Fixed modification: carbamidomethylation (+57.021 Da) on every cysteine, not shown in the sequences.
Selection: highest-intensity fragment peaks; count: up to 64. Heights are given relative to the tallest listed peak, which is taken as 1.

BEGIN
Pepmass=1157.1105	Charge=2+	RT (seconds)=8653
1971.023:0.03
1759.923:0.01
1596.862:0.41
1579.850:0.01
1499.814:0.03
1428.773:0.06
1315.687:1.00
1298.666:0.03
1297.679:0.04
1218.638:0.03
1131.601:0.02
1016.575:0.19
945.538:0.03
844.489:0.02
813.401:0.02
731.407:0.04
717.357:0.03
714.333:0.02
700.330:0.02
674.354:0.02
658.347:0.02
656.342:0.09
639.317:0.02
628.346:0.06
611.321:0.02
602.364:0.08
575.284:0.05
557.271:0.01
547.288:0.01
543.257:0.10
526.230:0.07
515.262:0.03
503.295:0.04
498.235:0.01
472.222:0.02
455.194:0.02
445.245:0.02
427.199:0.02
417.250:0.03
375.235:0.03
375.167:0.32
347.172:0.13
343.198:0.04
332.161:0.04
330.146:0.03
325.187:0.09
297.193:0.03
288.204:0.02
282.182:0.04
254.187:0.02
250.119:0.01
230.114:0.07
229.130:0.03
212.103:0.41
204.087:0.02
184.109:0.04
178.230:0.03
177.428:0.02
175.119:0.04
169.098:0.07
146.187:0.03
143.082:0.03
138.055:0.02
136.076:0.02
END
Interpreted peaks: 175.119 = y1 +R | 288.204 = y2 +L | 375.235 = y3 +S | 503.295 = y4 +Q | 602.364 = y5 +V | 731.407 = y6 +E | 844.489 = y7 +L | 945.538 = y8 +T | 1016.575 = y9 +A | 1131.601 = y10 +D | 1218.638 = y11 +S | 1315.687 = y12 +P | 658.347 = y12²⁺ | 1428.773 = y13 +I | 1499.814 = y14 +A | 1596.862 = y15 +P | 1759.923 = y16 +Y | 1971.023 = y18 +PN | 143.082 = b1 +(+43.01)-V | 230.114 = b2 +S | 343.198 = b3 +L | 717.357 = b6 +PNY | 1297.679 = y12-H2O | 1298.666 = y12-NH3 | 212.103 = b2-H2O | 325.187 = b3-H2O | 700.330 = b6-NH3 | 169.098 = int PA | 282.182 = int PAI | 332.161 = int YPA | 375.167 = int PNY | 445.245 = int YPAI | 472.222 = int PNYP | 543.257 = int PNYPA | 656.342 = int PNYPAI | 136.076 = immonium Y
Proposed peptide: (+43.01)-VSLPNYPAIPSDATLEVQSLR
Estimated confidence: 90%
Competing matches: -
Mods: carbamylation on the N-terminus
Monoisotopic mass: 2312.2012 Da
Precursor mass error: +2.3 ppm
Species: Homo sapiens
Precursor neutral mass: 2312.206 Da
Residues whose order the peaks leave open: P4-N5

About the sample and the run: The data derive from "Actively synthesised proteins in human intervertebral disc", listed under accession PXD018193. The material is from Homo sapiens. Conditions of this sample: material: nucleus pulposus; treatment: ex vivo explant culture with heavy arginine and lysine in hypoxia (1% oxygen); time: 7 days; medium: arginine- and lysine-free alpha-MEM with 10% dialysed FBS, Arg6 and Lys4. The digesting enzyme was trypsin. Which instrument and fragmentation? Orbitrap Fusion Lumos and HCD.